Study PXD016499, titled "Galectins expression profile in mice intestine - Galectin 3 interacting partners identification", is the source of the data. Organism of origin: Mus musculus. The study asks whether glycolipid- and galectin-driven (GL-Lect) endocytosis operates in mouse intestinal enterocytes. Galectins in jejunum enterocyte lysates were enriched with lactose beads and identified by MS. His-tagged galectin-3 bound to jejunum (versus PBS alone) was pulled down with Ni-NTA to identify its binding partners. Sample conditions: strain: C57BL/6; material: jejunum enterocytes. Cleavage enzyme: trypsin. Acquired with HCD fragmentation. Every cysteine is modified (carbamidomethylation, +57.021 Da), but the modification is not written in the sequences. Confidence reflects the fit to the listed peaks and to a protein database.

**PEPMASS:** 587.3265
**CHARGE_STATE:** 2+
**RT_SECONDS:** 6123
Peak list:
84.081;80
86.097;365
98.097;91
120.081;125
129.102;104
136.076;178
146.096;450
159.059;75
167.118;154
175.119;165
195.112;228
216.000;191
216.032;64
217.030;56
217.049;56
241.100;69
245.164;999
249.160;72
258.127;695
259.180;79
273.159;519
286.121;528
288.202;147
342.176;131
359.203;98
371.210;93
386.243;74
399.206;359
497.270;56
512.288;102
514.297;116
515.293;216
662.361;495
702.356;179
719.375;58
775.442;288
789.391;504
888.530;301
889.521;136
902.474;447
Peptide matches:
1) (+26.02)-CVLIFGVPSR (prob. 85%)
Modified residues: an acetaldehyde adduct on the N-terminus
Cleavages seen: 6 of 9
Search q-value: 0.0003
Organism: Mus musculus
Precursor neutral mass: 1172.638 Da
Fragment assignments: imm. L/I at 86.097, imm. F at 120.081, a1 at 159.059, y1 at 175.119, a2 at 258.127, b2 at 286.121, y3-NH3 at 342.176, y3 at 359.203, a3 at 371.210, b3 at 399.206, b4 at 512.288, y5 at 515.293, y6 at 662.361, y7 at 775.442, y8 at 888.530